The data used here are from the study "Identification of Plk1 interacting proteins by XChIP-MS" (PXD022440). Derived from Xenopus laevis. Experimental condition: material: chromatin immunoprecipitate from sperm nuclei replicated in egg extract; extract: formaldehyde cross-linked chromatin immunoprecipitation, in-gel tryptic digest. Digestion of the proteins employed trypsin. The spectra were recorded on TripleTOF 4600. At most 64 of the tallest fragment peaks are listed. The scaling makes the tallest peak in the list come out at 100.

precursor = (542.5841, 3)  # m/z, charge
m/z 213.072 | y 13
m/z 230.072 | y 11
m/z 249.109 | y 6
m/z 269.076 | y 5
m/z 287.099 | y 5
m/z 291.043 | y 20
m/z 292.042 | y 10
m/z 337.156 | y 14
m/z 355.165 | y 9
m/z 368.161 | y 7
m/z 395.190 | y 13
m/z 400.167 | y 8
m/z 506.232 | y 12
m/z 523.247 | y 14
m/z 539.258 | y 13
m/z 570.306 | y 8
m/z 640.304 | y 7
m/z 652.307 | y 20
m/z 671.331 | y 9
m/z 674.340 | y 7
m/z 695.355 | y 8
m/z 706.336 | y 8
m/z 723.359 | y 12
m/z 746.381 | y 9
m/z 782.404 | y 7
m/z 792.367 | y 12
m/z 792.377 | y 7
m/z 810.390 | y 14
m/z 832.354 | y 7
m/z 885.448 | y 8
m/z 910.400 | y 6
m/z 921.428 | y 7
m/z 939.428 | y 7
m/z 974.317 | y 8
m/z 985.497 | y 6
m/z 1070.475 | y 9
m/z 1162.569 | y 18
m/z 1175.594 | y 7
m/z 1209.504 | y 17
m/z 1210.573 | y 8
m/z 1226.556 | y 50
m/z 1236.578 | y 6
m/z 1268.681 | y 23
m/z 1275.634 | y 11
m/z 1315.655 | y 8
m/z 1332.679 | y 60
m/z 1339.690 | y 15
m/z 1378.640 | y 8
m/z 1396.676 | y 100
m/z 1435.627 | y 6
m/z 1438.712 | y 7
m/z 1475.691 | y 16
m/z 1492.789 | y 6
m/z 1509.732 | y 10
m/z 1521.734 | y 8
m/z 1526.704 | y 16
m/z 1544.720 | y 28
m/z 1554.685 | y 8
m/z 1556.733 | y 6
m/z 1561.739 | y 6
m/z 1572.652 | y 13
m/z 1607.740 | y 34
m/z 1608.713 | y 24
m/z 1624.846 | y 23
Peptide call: DNGIRPSSM(+15.99)EQM(+15.99)TK
Conf.: 0.99
Modified residues: oxidation on M9 and oxidation on M12 | Calculated monoisotopic mass: 1624.7185 Da | Mass error: +7.4 ppm | Share of listed intensity explained: 31% | Cleavages seen: 7 of 13 | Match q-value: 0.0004 | Observed mass: 1624.730 Da
What each peak is:
m/z 395.190: y3
m/z 523.247: y4
m/z 652.307: y5
m/z 400.167: y6^2+
m/z 1226.556: y10
m/z 1396.676: y12
m/z 287.099: b3
m/z 506.232: y4-NH3
m/z 1209.504: y10-NH3
m/z 1275.634: y11-CH4SO
m/z 1378.640: y12-H2O
m/z 539.258: b5-NH3